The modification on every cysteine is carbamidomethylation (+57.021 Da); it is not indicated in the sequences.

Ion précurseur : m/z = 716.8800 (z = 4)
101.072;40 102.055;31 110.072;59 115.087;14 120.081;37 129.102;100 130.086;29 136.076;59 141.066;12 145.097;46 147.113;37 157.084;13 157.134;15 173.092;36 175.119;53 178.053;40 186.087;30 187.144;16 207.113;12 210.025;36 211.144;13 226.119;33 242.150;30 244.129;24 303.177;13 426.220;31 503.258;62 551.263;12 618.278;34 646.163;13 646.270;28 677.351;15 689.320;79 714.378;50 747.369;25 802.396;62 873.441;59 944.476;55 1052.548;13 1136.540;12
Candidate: LRSEIDHVKKQCANLQAAIADAEQR
Conf.: fairly confident
Other candidates: none
Modifications: only the fixed ones | Chemical formula: C119H202N40O40S | Theoretical neutral mass: 2863.4723 Da | Error: +6.5 ppm | Explained intensity: 50% | Cleavages seen: 10 of 24
Identified fragments:
m/z 689.320: y(6)
m/z 503.258: y(4)
m/z 802.396: y(7)
m/z 110.072: imm(H)
m/z 873.441: y(8)
m/z 944.476: y(9)
m/z 175.119: y(1)
m/z 714.378: b(6)
m/z 101.072: imm(Q)
m/z 618.278: y(5)
m/z 426.220: b(7)++
m/z 102.055: imm(E)
m/z 242.150: internal LQ
m/z 186.087: internal AN
m/z 303.177: y(2)

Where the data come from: This one is from Homo sapiens. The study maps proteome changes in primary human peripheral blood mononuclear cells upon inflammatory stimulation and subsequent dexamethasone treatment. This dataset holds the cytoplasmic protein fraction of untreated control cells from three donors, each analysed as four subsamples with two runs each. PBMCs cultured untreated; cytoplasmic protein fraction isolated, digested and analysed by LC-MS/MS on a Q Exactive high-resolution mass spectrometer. Peptides were produced with trypsin as the protease. The technique used to fragment the peptides was HCD.